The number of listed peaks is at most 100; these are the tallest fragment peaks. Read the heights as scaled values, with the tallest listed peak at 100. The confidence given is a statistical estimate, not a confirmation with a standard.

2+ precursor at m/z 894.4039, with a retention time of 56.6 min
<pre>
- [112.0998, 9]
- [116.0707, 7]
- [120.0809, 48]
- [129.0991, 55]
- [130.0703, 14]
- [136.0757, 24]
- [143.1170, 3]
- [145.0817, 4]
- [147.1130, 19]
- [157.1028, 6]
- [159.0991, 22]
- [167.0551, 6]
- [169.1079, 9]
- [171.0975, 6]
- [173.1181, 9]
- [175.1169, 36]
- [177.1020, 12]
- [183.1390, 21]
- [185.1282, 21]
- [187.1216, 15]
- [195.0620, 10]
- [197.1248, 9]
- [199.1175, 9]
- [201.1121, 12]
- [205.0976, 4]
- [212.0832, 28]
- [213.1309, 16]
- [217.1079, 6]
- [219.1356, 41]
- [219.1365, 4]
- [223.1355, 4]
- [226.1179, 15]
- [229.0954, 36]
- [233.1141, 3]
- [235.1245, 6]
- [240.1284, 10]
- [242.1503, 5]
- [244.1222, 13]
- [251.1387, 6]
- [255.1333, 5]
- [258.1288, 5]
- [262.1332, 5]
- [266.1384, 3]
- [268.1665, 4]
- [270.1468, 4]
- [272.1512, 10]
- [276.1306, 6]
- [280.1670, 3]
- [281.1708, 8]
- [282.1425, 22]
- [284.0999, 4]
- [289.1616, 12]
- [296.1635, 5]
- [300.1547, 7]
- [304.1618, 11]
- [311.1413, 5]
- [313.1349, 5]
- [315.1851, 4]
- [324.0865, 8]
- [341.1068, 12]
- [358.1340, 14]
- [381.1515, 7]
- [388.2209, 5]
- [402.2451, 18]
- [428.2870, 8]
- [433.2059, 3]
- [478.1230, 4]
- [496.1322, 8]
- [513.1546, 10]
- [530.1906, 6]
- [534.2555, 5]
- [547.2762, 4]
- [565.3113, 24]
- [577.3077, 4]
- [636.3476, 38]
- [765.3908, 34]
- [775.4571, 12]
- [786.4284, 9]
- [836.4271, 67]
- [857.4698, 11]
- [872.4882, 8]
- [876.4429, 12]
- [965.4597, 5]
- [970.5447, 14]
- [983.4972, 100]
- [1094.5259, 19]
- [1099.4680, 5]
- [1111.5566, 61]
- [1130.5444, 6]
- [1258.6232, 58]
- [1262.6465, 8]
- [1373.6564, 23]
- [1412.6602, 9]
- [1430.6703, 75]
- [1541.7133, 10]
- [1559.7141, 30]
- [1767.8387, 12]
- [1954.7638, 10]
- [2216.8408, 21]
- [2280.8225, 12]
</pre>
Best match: NNEGDFQFAEAYLNR, secure
Modifications: none | Formula: C78H110N22O27 | Matched intensity: 50% | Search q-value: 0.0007 | Precursor neutral mass: 1786.793 Da | Specificity: one end was not made by the enzyme
Fragment matches:
F immonium 120.0809
Y immonium 136.0757
y1 175.1169
b2 229.0954
y2 289.1616
b3-NH3 341.1068
b3 358.1340
y3 402.2451
b5-NH3 513.1546
b5 530.1906
y9-H2O²⁺ 547.2762
y4 565.3113
y5 636.3476
y6 765.3908
y7 836.4271
y8 983.4972
y9-NH3 1094.5259
y9 1111.5566
y10 1258.6232
y11 1373.6564
y12-H2O 1412.6602
y12 1430.6703
y13-H2O 1541.7133
y13 1559.7141

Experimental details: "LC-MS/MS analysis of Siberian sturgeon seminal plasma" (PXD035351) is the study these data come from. Species: Acipenser baerii. Proteomic characterisation of seminal plasma from mature male Siberian sturgeon after hormone-induced spermiation, combining gel-free LC-MS/MS with 2DE and blue native/SDS-PAGE. There are no experimental groups; six males were sampled and each sample was acquired over several MS1 scan ranges. Recorded for this sample: material: seminal plasma; treatment: LH-RH injection. Protease for the digest: trypsin. MS instrument: Orbitrap Exploris 480.